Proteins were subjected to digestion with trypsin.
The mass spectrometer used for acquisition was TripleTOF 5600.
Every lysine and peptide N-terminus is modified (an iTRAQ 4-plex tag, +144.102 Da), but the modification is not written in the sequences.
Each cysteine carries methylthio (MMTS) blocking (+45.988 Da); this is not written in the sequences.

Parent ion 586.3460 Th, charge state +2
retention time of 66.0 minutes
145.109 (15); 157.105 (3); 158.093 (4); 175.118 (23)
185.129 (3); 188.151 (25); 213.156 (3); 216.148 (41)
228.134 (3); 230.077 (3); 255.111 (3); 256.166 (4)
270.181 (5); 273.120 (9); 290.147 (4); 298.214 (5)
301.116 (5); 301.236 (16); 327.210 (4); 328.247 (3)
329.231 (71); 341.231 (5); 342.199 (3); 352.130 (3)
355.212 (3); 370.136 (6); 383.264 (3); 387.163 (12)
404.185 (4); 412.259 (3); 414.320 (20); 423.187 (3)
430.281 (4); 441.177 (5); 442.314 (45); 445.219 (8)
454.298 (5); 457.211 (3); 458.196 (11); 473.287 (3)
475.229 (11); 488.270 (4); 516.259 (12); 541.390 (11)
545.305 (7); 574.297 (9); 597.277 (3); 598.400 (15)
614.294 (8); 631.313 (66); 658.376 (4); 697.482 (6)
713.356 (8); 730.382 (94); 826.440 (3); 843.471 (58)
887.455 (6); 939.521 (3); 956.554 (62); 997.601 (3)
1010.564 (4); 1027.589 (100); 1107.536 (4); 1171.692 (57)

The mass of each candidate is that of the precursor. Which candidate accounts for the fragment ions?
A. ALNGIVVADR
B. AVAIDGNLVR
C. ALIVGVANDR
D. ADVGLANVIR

Which one? C, ALIVGVANDR. b and y ions matched in the spectrum: 6 for A, 3 for B, 15 for C and 3 for D.

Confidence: confident
Peaks accounted for: 145.109: intact tag, 158.093: y1-17, 175.118: y1, 188.151: a1, 216.148: b1, 228.134: int. GVA, 230.077: int. ND, 256.166: int. VGV, 270.181: int. IVG, 273.120: y2-17, 290.147: y2, 301.116: int. AND, 301.236: a2, 329.231: b2, 383.264: int. LIVG, 387.163: y3-17, 404.185: y3, 414.320: a3, 442.314: b3, 457.211: y4-18, 458.196: y4-17, 475.229: y4, 541.390: b4, 574.297: y5, 598.400: b5, 614.294: y6-17, 631.313: y6, 697.482: b6, 713.356: y7-17, 730.382: y7, 826.440: y8-17, 843.471: y8, 939.521: y9-17, 956.554: y9, 1171.692: precursor